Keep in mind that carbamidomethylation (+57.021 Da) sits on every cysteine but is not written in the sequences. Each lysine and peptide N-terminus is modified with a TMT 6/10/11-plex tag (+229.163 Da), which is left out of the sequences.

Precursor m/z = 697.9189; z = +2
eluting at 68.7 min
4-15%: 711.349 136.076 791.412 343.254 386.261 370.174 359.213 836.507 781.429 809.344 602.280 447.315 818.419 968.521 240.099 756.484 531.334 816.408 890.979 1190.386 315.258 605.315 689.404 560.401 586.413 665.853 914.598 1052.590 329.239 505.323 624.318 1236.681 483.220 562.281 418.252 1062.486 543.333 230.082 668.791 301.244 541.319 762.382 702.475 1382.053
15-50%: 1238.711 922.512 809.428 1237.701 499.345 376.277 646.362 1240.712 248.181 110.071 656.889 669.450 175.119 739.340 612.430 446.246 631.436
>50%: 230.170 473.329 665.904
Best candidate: ESLSYIPK (secure)
Mods: only the fixed ones
Elemental formula: C59[13C]8H109N11[15N]2O18
Monoisotopic mass: 1393.8223 Da
Precursor error: +0.7 ppm
Intensity explained: 39%
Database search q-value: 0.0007
Observed mass: 1393.823 Da
Order not fixed by the main ion series: none
Identified fragments:
136.076,imm Y
230.170,intact tag
359.213,b1
376.277,y1
418.252,a2
446.246,b2
473.329,y2
531.334,a3
541.319,b3-H2O
586.413,y3
646.362,b4
689.404,parent-NH3^2
781.429,a5
791.412,b5-H2O
809.428,b5
836.507,y5
922.512,b6

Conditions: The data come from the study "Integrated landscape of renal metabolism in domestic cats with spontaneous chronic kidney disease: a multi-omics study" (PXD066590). Organism: Felis catus. Sample conditions: material: kidney medulla. Digestion enzyme: trypsin. The instrument used was Orbitrap Fusion Lumos.